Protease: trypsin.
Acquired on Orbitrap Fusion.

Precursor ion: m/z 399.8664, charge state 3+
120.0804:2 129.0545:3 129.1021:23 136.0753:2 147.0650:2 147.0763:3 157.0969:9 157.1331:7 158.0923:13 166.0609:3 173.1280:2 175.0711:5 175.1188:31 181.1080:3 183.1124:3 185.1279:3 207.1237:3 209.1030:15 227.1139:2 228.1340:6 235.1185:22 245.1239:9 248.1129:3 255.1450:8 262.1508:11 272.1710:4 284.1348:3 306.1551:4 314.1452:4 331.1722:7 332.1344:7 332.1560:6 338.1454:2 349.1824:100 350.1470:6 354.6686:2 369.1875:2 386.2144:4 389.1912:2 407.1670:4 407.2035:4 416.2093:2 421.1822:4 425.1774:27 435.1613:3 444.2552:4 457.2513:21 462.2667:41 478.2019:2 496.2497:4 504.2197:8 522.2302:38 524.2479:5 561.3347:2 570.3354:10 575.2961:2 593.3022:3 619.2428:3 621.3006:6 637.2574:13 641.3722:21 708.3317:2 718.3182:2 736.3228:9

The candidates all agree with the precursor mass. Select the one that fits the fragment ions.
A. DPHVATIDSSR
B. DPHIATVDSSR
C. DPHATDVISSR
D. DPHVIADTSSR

C, DPHATDVISSR. Matched b and y ions per candidate: 5 for A, 4 for B, 10 for C and 4 for D.

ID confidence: 0.99
Annotation:
- 349.18: y(3)
- 462.27: y(4)
- 522.23: b(5)
- 175.12: y(1)
- 425.18: int HATD
- 235.12: int PH
- 209.10: int HA
- 637.26: b(6)
- 158.09: y(1)-NH3
- 262.15: y(2)
- 245.12: y(2)-NH3
- 736.32: b(7)
- 504.22: b(5)-H2O
- 332.13: b(3)-H2O
- 331.17: y(3)-H2O
- 621.30: int PHATDV
- 332.16: y(3)-NH3
- 350.15: b(3)
- 175.07: int SS
- 306.16: int PHA
- 407.20: int PHAT
- 444.26: y(4)-H2O
- 421.18: b(4)
- 619.24: b(6)-H2O
- 207.12: int PH-CO
- 147.08: int SS-CO
- 181.11: int HA-CO
- 561.33: y(5)
- 708.33: a(7)
- 718.32: b(7)-H2O
Likely co-fragmented peptide: GVAIANPR/2 at m/z 399.23, with b(2) 157.10, b(3) 228.13, y(2) 272.17, y(3) 386.21, y(4) 457.25, y(5) 570.34, y(6) 641.37